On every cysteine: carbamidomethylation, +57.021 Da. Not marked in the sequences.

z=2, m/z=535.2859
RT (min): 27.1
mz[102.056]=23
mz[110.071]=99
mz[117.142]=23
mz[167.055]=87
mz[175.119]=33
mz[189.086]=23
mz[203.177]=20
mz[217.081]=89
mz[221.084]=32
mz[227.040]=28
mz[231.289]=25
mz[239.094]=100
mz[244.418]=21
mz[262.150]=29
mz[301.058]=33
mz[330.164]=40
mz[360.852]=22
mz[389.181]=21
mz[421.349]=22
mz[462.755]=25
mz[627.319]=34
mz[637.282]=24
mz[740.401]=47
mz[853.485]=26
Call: SEIIVHESR 0.99
Formula: C45H76N14O16; Precursor mass error: +0.8 ppm; Share of listed intensity explained: 48%; Backbone bonds with an ion: 5 of 8; Order not fixed by the main ion series: S1-E2, V5-E7
Marked peaks: [(110.071, "H immonium"), (217.081, "b2"), (740.401, "y6"), (330.164, "b3"), (627.319, "y5"), (175.119, "y1"), (262.150, "y2"), (853.485, "y7"), (102.056, "E immonium"), (189.086, "a2")]

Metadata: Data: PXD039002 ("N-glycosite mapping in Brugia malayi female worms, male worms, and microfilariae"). Species sampled: Brugia malayi. The sample: material: whole worms; time: adult female; treatment: PNGase F deglycosylation in 18O water; extract: total tryptic peptides (no enrichment). Digestion protease: trypsin. Instrument and fragmentation method: Q Exactive, HCD.